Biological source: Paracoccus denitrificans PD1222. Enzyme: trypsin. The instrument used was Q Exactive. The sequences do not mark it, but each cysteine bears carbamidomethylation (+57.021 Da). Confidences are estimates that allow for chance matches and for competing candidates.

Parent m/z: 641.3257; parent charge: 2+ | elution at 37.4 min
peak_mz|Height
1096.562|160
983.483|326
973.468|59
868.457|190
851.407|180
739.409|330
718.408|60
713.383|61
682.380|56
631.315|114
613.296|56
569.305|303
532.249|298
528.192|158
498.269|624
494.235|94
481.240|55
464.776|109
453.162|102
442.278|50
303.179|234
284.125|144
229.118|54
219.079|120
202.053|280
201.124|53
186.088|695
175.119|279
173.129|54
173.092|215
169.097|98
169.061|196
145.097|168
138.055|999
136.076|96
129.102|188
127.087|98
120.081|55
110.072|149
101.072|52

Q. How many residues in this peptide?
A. 12 residues long.

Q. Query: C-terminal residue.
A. Arginine, symbol R.

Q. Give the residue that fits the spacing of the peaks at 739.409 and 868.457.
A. Difference 129.048, in line with glutamate (E) (residue mass 129.043).

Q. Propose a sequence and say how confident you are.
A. GQIDEGLAPPER
Reliability: 0.99

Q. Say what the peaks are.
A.
ion	m/z
Imm-Q	101.072
b2-NH3	169.061
int. AP	169.097
y1	175.119
b2	186.088
int. ID-CO	201.124
int. ID	229.118
y4-NH3	481.240
y4	498.269
y5	569.305
y6	682.380
y7	739.409
y8	868.457
y9	983.483
y10	1096.562

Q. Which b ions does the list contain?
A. b2.

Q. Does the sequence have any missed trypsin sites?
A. No.

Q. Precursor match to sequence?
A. Expected m/z 641.3253; deviation +0.6 ppm.

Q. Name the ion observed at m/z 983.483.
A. The peak at m/z 983.483 comes from y9, that is, the last 9 residues (DEGLAPPER), charge 1+.